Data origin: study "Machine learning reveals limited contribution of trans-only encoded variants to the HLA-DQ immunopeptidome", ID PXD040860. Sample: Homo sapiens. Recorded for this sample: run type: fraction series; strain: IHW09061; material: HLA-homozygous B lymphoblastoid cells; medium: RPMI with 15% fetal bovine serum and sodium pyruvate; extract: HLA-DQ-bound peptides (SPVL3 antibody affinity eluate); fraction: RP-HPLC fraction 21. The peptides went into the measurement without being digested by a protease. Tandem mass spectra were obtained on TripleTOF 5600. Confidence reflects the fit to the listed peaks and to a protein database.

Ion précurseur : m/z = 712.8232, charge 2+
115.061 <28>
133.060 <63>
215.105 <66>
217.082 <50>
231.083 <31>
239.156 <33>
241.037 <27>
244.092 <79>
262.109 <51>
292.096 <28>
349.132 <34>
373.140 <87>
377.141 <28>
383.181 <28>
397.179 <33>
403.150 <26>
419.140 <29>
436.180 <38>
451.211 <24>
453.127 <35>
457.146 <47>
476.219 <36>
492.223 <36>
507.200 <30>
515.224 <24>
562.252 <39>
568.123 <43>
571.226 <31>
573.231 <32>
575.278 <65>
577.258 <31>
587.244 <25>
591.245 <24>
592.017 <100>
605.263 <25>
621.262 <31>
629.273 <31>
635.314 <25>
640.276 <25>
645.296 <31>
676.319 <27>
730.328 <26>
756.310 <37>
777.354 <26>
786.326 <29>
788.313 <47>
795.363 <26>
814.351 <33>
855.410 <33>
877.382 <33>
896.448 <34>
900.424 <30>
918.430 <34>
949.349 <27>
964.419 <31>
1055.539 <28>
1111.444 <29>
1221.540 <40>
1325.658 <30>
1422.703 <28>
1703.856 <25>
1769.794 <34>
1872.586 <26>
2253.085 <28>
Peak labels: 133.060 -> y1 +N; 262.109 -> y2 +E; 349.132 -> y3 +S; 507.200 -> y5 +AS; 1111.444 -> y10; 215.105 -> b2 +DV; 575.278 -> b5 +VNF; 918.430 -> b8 +DDI; 244.092 -> y2-H2O; 419.140 -> y4-NH3; 788.313 -> b7-NH3; 900.424 -> b8-H2O; 377.141 -> internal NFD
ID: DVVNFDDIASSEN 0.99
Mods: none
Matched intensity: 26%
Species: Homo sapiens
Observed mass: 1423.632 Da